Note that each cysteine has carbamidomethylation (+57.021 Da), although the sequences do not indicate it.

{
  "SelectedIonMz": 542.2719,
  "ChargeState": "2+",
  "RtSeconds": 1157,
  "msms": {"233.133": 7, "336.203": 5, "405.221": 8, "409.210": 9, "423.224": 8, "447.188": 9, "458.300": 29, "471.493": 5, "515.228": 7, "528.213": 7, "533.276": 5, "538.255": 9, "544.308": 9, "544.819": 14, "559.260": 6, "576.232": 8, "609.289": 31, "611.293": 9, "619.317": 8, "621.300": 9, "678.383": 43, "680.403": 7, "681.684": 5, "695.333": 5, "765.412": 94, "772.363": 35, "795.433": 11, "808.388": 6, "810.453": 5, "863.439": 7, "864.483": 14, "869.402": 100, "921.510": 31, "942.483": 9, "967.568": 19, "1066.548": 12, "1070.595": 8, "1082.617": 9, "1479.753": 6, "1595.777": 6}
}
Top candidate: LTPYADEFK - confident
Modifications: none
Mass error: +0.8 ppm
From protein: Apolipoprotein A-IV (APOA4, P06727)
Species: Homo sapiens
Precursor neutral mass: 1082.529 Da
Residues the ladder does not order: L1-T2, E7-K9
What each peak is:
423.224: y(3)
538.255: y(4)
609.289: y(5)
772.363: y(6)
869.402: y(7)
405.221: y(3)-18
533.276: p-18(2+)
447.188: int(PYAD)
576.232: int(PYADE)
Probable second peptide in the scan: YGVSGYPTLK (2+, m/z 542.79): y(4) 458.300, y(6) 678.383, y(7) 765.412, y(8) 864.483, y(9) 921.510

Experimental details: This sample is of Homo sapiens origin. Leaflet tissue homogenised in T-PER with protease inhibitors, acetone precipitation, urea, DTT/iodoacetamide, trypsin digestion, C18 ZipTip desalting; nanoUHPLC C18 (Bruker Fifteen column), timsTOF Pro DDA-PASEF, positive mode. The digesting enzyme was trypsin.